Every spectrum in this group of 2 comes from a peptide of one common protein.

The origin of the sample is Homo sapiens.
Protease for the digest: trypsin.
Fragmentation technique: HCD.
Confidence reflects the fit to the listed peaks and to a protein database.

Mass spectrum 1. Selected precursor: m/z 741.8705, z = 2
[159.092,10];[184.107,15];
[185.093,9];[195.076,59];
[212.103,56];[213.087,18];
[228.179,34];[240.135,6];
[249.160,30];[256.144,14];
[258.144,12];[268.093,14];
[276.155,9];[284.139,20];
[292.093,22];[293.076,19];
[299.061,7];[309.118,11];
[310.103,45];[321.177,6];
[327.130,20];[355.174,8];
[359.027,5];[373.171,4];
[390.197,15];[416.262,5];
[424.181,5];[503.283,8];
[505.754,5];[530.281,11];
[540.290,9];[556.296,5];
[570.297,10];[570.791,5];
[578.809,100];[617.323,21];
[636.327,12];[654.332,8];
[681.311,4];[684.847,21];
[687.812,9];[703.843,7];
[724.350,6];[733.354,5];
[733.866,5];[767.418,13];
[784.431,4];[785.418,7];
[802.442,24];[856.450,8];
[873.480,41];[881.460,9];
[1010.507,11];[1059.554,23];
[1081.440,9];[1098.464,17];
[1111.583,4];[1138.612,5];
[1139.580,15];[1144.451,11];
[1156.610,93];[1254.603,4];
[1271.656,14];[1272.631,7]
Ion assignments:
276.16 → y2
390.20 → y3
503.28 → y4
617.32 → y5
802.44 → y6
873.48 → y7
1059.55 → y8
530.28 → y8^2
1156.61 → y9
578.81 → y9^2
1271.66 → y10
636.33 → y10^2
684.85 → y11^2
212.10 → b2
327.13 → b3
424.18 → b4
681.31 → b6
258.14 → y2-18
373.17 → y3-17
784.43 → y6-18
785.42 → y6-17
856.45 → y7-17
1138.61 → y9-18
1139.58 → y9-17
570.30 → y9-17^2
1254.60 → y10-17
195.08 → b2-17
309.12 → b3-18
310.10 → b3-17
184.11 → a2
733.35 → parent-17^2
185.09 → int. PD-28
213.09 → int. PD
256.14 → int. PW-28
284.14 → int. PW
355.17 → int. PWA
540.29 → int. PWAK[+57.0215]
654.33 → int. PWAK[+57.0215]N
767.42 → int. PWAK[+57.0215]NL
159.09 → immonium W
Possible peptides:
#1 NPDPWAK[+57.0215]NLNEK | 90%

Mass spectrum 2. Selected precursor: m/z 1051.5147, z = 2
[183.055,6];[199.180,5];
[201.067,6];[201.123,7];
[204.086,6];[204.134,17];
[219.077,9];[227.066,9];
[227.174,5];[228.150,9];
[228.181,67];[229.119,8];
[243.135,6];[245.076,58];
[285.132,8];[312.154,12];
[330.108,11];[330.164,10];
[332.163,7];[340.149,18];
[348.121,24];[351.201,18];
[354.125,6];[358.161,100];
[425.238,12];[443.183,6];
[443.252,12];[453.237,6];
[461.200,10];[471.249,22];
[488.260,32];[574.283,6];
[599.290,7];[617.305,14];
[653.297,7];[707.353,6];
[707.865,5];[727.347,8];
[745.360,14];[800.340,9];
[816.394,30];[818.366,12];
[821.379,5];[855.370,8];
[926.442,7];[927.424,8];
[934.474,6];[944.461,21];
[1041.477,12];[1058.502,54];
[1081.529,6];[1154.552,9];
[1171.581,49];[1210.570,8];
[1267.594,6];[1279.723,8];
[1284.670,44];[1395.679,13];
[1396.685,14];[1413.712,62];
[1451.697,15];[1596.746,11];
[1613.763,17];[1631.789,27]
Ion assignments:
204.13 → y2
351.20 → y3
488.26 → y4
617.31 → y5
745.36 → y6
816.39 → y7
944.46 → y8
1058.50 → y9
1171.58 → y10
1284.67 → y11
1413.71 → y12
707.35 → y12^2
1631.79 → y13
245.08 → b2
358.16 → b3
471.25 → b4
818.37 → b6
599.29 → y5-18
727.35 → y6-18
926.44 → y8-18
927.42 → y8-17
1041.48 → y9-17
1154.55 → y10-17
1395.68 → y12-18
1396.69 → y12-17
1613.76 → y13-18
227.07 → b2-18
340.15 → b3-18
453.24 → b4-18
800.34 → b6-18
1596.75 → b13-18
330.16 → a3
443.25 → a4
199.18 → int. LI-28
201.12 → int. DL-28
227.17 → int. LI
229.12 → int. DL
243.14 → int. EL
285.13 → int. HF
330.11 → int. W[+31.9898]E-18
332.16 → int. IW[+31.9898]
348.12 → int. W[+31.9898]E
461.20 → int. IW[+31.9898]E
574.28 → int. LIW[+31.9898]E
Possible peptides:
#1 EDLIW[+31.9898]ELLNQAQEHFGK | 90%

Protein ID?
Serotransferrin (TF, P02787).

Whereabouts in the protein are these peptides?
EDLIWELLNQAQEHFGK (279-295), NPDPWAKNLNEK (565-576).

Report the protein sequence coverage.
The protein has 698 residues and they cover 29 of them (4%).